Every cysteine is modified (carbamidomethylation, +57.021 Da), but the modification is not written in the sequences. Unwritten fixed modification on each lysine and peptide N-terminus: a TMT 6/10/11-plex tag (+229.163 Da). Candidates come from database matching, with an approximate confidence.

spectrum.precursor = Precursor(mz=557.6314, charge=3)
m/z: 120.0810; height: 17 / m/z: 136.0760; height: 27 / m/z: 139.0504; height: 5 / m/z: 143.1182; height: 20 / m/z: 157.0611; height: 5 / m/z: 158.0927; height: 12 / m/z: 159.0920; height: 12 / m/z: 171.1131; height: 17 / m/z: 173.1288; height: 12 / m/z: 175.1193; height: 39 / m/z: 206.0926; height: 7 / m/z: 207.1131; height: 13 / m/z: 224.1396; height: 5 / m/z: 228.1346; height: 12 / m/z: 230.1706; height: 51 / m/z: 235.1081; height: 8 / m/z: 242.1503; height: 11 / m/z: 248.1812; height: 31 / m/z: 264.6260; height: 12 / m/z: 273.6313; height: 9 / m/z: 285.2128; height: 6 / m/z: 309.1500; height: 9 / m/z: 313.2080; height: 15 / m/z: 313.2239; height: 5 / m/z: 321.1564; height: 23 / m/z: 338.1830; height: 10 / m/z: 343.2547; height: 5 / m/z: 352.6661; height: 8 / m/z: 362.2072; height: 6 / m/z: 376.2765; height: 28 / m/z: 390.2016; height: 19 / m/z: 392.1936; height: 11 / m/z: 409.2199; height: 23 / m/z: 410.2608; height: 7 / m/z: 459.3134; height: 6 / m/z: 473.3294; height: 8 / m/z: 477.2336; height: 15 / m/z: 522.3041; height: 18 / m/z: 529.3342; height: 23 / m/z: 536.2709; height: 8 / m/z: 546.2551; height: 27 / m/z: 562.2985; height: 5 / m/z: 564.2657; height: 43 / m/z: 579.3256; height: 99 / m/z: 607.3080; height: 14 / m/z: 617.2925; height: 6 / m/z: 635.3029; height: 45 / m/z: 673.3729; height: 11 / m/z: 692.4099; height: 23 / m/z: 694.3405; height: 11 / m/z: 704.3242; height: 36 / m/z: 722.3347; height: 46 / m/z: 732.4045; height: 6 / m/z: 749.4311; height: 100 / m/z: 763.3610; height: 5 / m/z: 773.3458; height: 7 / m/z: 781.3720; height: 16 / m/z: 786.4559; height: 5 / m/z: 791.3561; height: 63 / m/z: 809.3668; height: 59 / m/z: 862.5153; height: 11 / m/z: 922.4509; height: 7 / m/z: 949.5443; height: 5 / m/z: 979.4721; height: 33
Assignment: CSSASSLGLGLAYR
ID confidence: confident, 99%
Runners-up: none
Modifications: only the fixed ones | Formula: C68[13C]4H120N19[15N]O23S | Calculated monoisotopic mass: 1669.8660 Da | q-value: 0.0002 | Protein's organism: Mus musculus | Precursor neutral mass: 1669.872 Da | Peptide ends: one end was not made by the enzyme | Order not fixed by the main ion series: none
Matched peaks:
immonium Y	136.0760
int. LG-CO	143.1182
y1-NH3	158.0927
int. LG	171.1131
y1	175.1193
int. AY-CO	207.1131
int. GLG	228.1346
cleaved tag	230.1706
int. AY	235.1081
int. GLA	242.1503
y2-NH3	321.1564
y2	338.1830
a1	362.2072
b1	390.2016
y3-NH3	392.1936
y3	409.2199
b2	477.2336
y4	522.3041
a3	536.2709
b3-H2O	546.2551
y5-NH3	562.2985
b3	564.2657
y5	579.3256
a4	607.3080
b4-H2O	617.2925
b4	635.3029
y6	692.4099
a5	694.3405
b5-H2O	704.3242
b5	722.3347
y7-NH3	732.4045
y7	749.4311
a6	781.3720
b6-H2O	791.3561
b6	809.3668
y8	862.5153
b7	922.4509
y9	949.5443
b8	979.4721

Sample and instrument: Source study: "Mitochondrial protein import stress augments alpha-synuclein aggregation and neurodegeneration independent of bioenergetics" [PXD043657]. Sample species: Mus musculus. The sample: material: spinal cord, Triton X-100 insoluble fraction; extract: 0.5% Triton X-100 insoluble fraction. Protein cleavage by trypsin. Instrument | Orbitrap Fusion Lumos.